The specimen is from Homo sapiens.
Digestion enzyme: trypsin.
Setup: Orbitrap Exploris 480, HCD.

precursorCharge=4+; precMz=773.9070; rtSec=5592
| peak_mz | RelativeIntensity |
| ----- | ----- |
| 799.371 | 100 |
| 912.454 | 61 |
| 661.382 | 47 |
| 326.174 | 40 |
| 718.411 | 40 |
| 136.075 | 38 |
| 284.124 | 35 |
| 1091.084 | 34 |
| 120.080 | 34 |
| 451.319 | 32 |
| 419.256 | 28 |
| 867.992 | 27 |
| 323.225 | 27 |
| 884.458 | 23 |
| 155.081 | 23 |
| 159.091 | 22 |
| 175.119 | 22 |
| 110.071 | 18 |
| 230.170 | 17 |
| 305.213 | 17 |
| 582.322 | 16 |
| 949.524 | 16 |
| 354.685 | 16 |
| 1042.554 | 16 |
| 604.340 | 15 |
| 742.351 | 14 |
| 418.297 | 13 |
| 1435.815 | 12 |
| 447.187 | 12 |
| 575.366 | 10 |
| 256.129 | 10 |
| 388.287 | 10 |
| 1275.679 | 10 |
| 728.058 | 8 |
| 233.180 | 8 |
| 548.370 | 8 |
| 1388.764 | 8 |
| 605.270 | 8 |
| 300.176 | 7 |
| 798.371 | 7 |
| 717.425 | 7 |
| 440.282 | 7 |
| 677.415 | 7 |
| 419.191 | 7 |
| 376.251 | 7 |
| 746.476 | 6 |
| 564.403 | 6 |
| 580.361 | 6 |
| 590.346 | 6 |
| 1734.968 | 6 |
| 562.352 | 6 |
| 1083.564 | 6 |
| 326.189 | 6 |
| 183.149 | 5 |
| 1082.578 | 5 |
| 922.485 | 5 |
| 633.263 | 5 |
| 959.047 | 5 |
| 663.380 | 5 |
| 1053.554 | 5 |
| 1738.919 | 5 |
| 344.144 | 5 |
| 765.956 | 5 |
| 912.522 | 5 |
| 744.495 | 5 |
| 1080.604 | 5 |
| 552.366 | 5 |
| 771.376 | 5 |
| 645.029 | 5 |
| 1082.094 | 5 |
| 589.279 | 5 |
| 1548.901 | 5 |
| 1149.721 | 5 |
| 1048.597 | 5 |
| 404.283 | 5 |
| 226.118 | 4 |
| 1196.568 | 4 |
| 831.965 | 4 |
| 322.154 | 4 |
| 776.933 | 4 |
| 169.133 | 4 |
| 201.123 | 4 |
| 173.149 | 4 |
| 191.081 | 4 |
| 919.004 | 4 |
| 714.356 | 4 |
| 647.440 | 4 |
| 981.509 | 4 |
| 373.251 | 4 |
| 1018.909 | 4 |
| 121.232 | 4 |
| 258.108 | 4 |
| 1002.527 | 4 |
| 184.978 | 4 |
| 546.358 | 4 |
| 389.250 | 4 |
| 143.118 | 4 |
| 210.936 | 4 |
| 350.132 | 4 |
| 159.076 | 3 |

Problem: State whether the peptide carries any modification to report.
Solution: Yes, the peptide bears a TMTpro tag on the N-terminus, carbamidomethylation on C3 and a TMTpro tag on K15.

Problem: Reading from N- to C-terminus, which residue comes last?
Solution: Arginine, R.

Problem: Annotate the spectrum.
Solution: imm(Y) 136.075, internal-PG 155.081, imm(W) 159.091, y1 175.119, internal-IS 201.123, internal-PGE 284.124, cleaved tag 305.213, internal-GEY 350.132, y3 389.250, b1 419.256, internal-PGEY 447.187, y7²⁺ 575.366, b2 582.322, y5 604.340, internal-PGEYW 633.263, a3 714.356, y6 717.425, y10²⁺ 718.411, b3 742.351, y11-H2O²⁺ 765.956, a4 771.376, b4 799.371, y12²⁺ 867.992, a5 884.458, b5 912.454, y13²⁺ 949.524, y15²⁺ 1042.554, y16-NH3²⁺ 1082.578, y16²⁺ 1091.084, y7 1149.721, y10 1435.815, y11 1548.901, y12 1734.968

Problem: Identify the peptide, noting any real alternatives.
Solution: (+304.21)-NYC(+57.02)GLPGEYWLGNDK(+304.21)ISQLTR (99%)

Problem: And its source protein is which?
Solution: Fibrinogen beta chain (FGB, P02675), residues 314 to 334.